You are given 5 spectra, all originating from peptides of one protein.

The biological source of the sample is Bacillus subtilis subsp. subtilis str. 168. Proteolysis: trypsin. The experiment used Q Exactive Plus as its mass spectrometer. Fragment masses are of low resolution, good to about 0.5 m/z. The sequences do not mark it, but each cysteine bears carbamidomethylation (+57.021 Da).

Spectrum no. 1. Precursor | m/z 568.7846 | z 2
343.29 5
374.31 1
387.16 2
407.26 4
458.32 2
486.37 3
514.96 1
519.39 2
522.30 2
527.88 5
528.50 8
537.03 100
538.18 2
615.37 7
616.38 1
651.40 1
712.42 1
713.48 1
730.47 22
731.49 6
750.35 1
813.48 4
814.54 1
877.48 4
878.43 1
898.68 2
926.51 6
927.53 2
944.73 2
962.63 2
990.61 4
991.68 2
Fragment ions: 407.26 y3 +M[Oxidation]LK; 522.30 y4 +D; 387.16 b3 +RTE; 486.37 b4 +V; 615.37 b5 +E; 730.47 b6 +D; 877.48 b7 +M[Oxidation]; 990.61 b8 +L; 712.42 b6-18; 616.38 b5 iso1; 731.49 b6 iso1; 878.43 b7 iso1; 991.68 b8 iso1
Peptide: RTEVEDM[Oxidation]LK (confident, 99%)

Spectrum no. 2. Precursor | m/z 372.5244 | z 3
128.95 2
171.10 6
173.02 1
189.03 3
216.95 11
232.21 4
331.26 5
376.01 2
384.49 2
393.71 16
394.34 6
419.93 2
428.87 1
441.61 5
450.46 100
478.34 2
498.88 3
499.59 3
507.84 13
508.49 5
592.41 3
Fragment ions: 232.21 y2 +GR; 331.26 y3 +V; 478.34 y4 +F; 592.41 y5 +N; 450.46 y8^2 +LGH; 507.84 y9^2 +D; 216.95 b2 +TD; 498.88 y9-18^2
Peptide: TDLGHNFVGR (confident, 99%)

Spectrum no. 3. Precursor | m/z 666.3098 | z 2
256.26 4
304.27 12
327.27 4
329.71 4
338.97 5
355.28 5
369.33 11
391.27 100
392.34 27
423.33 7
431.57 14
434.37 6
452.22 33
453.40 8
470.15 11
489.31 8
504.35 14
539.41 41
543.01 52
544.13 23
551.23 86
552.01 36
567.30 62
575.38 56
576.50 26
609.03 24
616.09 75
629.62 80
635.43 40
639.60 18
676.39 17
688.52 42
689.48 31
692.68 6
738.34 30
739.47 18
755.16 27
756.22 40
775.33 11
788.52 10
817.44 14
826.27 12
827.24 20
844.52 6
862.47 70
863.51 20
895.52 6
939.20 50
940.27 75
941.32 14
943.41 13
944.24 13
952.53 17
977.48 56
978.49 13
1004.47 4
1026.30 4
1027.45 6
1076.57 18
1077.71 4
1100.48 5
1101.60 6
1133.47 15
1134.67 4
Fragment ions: 452.22 y4; 539.41 y5 +S; 676.39 y6 +H; 338.97 y6^2; 862.47 y7 +W; 977.48 y8 +D; 489.31 y8^2; 1076.57 y9 +V; 1133.47 y10 +G; 567.30 y10^2; 616.09 y11^2 +P; 256.26 b3 +TPG; 355.28 b4 +V; 470.15 b5 +D; 1100.48 b10; 434.37 y4-18; 329.71 y6-18^2; 844.52 y7-18; 775.33 b7-18; 327.27 a4; 453.40 y4 iso1; 863.51 y7 iso1; 978.49 y8 iso1; 1077.71 y9 iso1; 1134.67 y10 iso1
Peptide: TPGVDWHSGYGR (confident, 99%)

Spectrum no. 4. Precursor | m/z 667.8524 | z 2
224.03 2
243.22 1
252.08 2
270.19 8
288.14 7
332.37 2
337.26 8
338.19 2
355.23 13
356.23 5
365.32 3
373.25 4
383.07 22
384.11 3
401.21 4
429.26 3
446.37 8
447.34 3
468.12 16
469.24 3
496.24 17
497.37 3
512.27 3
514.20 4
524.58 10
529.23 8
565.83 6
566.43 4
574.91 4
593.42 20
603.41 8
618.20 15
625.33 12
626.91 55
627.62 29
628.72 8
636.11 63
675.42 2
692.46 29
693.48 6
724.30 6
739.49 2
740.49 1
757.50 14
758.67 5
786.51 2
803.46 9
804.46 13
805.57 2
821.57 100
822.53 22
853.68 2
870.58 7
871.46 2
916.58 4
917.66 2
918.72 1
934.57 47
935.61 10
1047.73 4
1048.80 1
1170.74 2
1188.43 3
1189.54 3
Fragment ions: 332.37 y3 +GKK; 446.37 y4 +N; 593.42 y5 +M[Oxidation]; 692.46 y6 +V; 821.57 y7 +E; 934.57 y8 +I; 468.12 y8^2; 1047.73 y9 +L; 524.58 y9^2; 574.91 y10^2 +T; 603.41 y11^2 +G; 288.14 b3 +EGT; 401.21 b4 +L; 429.26 y4-17; 675.42 y6-17; 803.46 y7-18; 804.46 y7-17; 916.58 y8-18; 270.19 b3-18; 496.24 b5-18; 625.33 b6-18; 1170.74 b11-18; 373.25 a4; 447.34 y4 iso1; 693.48 y6 iso1; 805.57 y7-17 iso1; 822.53 y7 iso1; 917.66 y8-18 iso1; 935.61 y8 iso1; 1048.80 y9 iso1
Peptide: EGTLIEVM[Oxidation]NGKK (confident, 99%)

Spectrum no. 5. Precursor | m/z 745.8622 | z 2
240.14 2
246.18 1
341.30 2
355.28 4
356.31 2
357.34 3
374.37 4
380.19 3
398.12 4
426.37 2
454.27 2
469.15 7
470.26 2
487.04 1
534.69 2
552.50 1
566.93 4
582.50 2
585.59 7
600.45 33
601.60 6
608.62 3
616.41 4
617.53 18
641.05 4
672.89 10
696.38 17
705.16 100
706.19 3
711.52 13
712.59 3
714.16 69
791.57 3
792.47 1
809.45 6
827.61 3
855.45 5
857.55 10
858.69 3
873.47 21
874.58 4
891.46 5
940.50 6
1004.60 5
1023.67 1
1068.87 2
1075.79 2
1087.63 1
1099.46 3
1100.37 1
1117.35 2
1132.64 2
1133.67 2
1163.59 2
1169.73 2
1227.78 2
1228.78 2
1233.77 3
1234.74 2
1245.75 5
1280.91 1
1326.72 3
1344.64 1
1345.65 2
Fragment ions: 374.37 y3 +QVK; 600.45 y5 +PE; 857.55 y7 +KE; 1004.60 y8 +M[Oxidation]; 1132.64 y10 +GA; 566.93 y10^2; 1233.77 y11 +T; 617.53 y11^2; 891.46 b8; 1245.75 b11 +PEQ; 357.34 y3-17; 582.50 y5-18; 711.52 y6-18; 240.14 b2-18; 616.41 b6-18; 873.47 b8-18; 1326.72 b12-18; 601.60 y5 iso1; 712.59 y6-18 iso1; 858.69 y7 iso1; 1133.67 y10 iso1; 1234.74 y11 iso1
Peptide: EQTGAM[Oxidation]KEPEQVK (confident, 99%)

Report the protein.
Cell wall-associated protease (wprA, P54423).

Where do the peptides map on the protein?
EQTGAMKEPEQVK (46-58), TDLGHNFVGR (478-487), RTEVEDMLK (672-680), TPGVDWHSGYGR (711-722), EGTLIEVMNGKK (754-765).

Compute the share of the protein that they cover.
Coverage by residue: 56 of 894 (6%).